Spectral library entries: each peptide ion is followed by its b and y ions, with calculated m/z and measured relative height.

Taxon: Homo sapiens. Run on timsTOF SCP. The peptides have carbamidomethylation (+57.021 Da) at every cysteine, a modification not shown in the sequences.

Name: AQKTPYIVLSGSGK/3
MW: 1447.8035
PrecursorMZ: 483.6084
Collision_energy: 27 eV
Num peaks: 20
291.166 71 y3
324.190 23 y7^2+
328.198 34 b3
348.188 57 y4
429.246 38 b4
435.220 77 y5
462.263 27 y9^2+
526.298 18 b5
548.304 100 y6
551.319 17 b10^2+
625.361 23 y12^2+
647.372 55 y7
651.856 13 b13^2+
689.362 63 b6
689.390 3 y13^2+
760.456 12 y8
802.446 41 b7
901.514 11 b8
923.520 7 y9
1020.572 3 y10

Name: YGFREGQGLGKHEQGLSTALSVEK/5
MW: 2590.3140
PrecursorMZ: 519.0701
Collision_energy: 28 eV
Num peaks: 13
276.155 99 y2
368.160 49 b3
375.224 47 y3
462.256 39 y4
524.262 100 b4
575.340 37 y5
646.377 35 y6
653.304 81 b5
710.326 12 b6
730.357 28 b13^2+
838.384 51 b7
895.406 62 b8
1065.511 38 b10

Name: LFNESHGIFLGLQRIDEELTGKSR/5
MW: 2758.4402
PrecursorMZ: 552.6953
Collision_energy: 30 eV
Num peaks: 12
261.160 84 b2
274.661 91 y5^2+
331.203 84 y6^2+
390.246 56 y3
447.267 67 y4
548.315 88 y5
661.399 87 y6
785.358 44 b7
801.434 100 y14^2+
898.442 43 b8
931.510 11 y16^2+
988.052 23 y17^2+